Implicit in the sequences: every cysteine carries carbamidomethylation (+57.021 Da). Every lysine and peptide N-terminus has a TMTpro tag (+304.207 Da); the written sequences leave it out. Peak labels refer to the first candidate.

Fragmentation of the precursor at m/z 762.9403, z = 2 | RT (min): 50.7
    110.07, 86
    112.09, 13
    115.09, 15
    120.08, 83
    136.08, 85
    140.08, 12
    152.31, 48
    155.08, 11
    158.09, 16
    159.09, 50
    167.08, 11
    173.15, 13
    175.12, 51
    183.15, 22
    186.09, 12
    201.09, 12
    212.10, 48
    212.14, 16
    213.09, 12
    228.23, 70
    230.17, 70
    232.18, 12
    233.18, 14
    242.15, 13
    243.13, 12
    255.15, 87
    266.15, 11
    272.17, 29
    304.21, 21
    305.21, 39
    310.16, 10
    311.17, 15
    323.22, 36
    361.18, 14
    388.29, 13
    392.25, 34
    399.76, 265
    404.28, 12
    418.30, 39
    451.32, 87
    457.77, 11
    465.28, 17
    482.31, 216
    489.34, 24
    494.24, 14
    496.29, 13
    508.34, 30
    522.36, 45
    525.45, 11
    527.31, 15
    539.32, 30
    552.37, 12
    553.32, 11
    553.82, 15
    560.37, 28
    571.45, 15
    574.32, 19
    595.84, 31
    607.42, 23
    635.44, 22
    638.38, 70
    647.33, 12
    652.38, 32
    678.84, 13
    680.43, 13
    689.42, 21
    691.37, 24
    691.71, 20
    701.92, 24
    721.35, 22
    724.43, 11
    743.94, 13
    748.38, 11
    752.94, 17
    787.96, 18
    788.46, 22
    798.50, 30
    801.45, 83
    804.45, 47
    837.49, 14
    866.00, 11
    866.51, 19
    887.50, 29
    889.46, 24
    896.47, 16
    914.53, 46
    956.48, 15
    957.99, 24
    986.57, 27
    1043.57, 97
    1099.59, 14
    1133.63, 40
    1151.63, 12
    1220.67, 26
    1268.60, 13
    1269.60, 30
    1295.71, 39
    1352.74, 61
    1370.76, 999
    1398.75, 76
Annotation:
ion	m/z
y1 +R	175.12
y2 +P	272.17
y4 +PL	482.31
y6 +LE	724.43
y7 +Y	887.50
y8 +V	986.57
y9 +F	1133.63
b1 +S	392.25
b2 +F	539.32
b3 +V	638.38
b4 +Y	801.45
b5 +L	914.53
b6 +E	1043.57
y1-NH3	158.09
y2-NH3	255.15
y4-NH3	465.28
imm(R-NH3)	112.09
imm(F)	120.08
imm(Y)	136.08
cleaved tag	305.21
Possible peptides:
1. SFVYLEPLPR (confidence 99%)
Modifications: only the fixed ones; Share of listed intensity explained: 26%; Backbone bonds with an ion: 8 of 9; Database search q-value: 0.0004; Order not fixed by the main ion series: P7-L8

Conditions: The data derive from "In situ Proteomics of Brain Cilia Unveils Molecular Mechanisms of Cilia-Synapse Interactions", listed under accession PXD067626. The analysed material came from Mus musculus. Conditions of this sample: extract: streptavidin-enriched biotinylated proteins; fraction: fraction 6. The peptides come from proteins digested with trypsin. The spectra were recorded with HCD fragmentation.